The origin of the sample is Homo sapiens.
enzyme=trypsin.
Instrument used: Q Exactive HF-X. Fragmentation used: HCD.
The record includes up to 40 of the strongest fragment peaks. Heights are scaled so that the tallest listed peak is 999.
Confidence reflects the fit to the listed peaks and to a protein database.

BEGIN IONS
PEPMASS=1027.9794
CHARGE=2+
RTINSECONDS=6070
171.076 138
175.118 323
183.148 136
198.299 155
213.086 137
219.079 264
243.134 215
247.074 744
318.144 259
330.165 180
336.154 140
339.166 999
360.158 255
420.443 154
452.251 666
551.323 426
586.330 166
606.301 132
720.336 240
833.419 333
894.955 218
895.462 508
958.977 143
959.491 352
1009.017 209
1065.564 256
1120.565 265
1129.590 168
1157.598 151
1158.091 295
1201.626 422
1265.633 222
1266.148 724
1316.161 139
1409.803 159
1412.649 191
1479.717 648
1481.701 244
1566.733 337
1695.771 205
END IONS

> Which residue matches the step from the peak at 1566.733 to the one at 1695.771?
Gap 129.038: glutamate (E), residue mass 129.043.

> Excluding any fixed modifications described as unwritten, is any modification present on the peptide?
None to report.

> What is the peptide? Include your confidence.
{"DMLESPDFSTVLNTCLNR": 0.99}

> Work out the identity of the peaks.
y1+ 175.12, a2+ 219.08, b2+ 247.07, internal-TCL 318.14, internal-LES 330.17, internal-FST 336.15, b3+ 360.16, y5+ 606.30, y6+ 720.34, y7+ 833.42, y10+ 1120.57, y13+ 1479.72, y14+ 1566.73, y15+ 1695.77

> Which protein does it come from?
Peroxisomal biogenesis factor 3 (PEX3, P56589), residues 269 to 286.